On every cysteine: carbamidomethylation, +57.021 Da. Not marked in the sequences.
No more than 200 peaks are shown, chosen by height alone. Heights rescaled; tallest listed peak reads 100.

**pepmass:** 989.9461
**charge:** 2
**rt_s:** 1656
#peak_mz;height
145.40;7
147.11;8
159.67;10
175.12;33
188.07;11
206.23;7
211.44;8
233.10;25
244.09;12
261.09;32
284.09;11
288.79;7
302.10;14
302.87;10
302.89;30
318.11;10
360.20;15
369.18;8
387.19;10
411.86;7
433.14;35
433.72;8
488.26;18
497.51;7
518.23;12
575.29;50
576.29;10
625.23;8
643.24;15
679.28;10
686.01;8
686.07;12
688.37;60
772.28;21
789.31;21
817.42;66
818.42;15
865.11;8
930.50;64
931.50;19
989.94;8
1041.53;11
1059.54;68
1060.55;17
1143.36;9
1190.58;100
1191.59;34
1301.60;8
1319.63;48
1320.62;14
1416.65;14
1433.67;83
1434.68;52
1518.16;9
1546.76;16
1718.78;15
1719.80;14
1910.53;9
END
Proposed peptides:
1. MEGDLNEMEIQ(+0.98)LSQANR: firm, 99%
Calculated mass: 1977.8772 Da
Precursor neutral mass: 1977.878 Da
Stretches of unproven order: M1-E2, A15-N16
Annotation:
175.12 → y1
360.20 → y3
488.26 → y4
575.29 → y5
688.37 → y6
817.42 → y7
930.50 → y8
1059.54 → y9
1190.58 → y10
1319.63 → y11
1433.67 → y12
1546.76 → y13
261.09 → b2
318.11 → b3
433.14 → b4
789.31 → b7
1041.53 → y9-H2O
1301.60 → y11-H2O
1416.65 → y12-NH3
643.24 → b6-NH3
772.28 → b7-NH3
233.10 → a2
989.94 → precursor++
244.09 → int(NE)
284.09 → int(EGD-H2O)
302.10 → int(EGD)
576.29 → y5 13C
818.42 → y7 13C
931.50 → y8 13C
1060.55 → y9 13C
1191.59 → y10 13C
1320.62 → y11 13C
1434.68 → y12 13C

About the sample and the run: Sampled organism(s): Mus musculus. The sample: treatment: IgG control pull-down. The peptides result from digestion with trypsin. Instrument used: Q Exactive. Fragmentation used: HCD.